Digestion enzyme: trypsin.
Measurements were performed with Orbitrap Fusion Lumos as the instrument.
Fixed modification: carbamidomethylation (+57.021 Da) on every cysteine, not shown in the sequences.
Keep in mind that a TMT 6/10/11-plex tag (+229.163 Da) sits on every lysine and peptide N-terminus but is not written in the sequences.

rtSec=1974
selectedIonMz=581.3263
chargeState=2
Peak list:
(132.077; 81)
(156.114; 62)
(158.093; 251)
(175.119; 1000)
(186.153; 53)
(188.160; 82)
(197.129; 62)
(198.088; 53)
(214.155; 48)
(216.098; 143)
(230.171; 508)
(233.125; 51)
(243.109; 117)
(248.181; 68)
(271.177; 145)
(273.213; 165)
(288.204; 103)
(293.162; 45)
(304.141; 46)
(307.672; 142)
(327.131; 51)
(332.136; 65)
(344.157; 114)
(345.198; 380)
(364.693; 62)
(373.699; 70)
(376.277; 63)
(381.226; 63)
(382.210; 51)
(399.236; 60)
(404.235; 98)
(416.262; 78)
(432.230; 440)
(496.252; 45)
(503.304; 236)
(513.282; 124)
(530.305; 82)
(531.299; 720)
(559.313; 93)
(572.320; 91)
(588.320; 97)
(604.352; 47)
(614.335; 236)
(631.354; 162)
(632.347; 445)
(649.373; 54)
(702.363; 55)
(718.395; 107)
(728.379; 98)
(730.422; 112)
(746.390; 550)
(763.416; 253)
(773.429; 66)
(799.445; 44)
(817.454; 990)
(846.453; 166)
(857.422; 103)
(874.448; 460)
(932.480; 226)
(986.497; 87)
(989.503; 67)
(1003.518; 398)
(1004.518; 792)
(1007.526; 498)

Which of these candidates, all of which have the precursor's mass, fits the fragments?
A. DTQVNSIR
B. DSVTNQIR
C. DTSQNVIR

Candidate B, DSVTNQIR.

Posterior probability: 0.99
Explained peaks:
m/z 158.093: y1-NH3
m/z 175.119: y1
m/z 198.088: internal TN-H2O
m/z 216.098: internal TN
m/z 230.171: whole tag
m/z 243.109: internal NQ
m/z 271.177: y2-NH3
m/z 288.204: y2
m/z 344.157: internal TNQ
m/z 345.198: b1
m/z 399.236: y3-NH3
m/z 404.235: a2
m/z 416.262: y3
m/z 432.230: b2
m/z 503.304: a3
m/z 530.305: y4
m/z 531.299: b3
m/z 572.320: parent-H2O^2
m/z 604.352: a4
m/z 614.335: b4-H2O
m/z 631.354: y5
m/z 632.347: b4
m/z 718.395: a5
m/z 728.379: b5-H2O
m/z 730.422: y6
m/z 746.390: b5
m/z 799.445: y7-H2O
m/z 817.454: y7
m/z 846.453: a6
m/z 857.422: b6-NH3
m/z 874.448: b6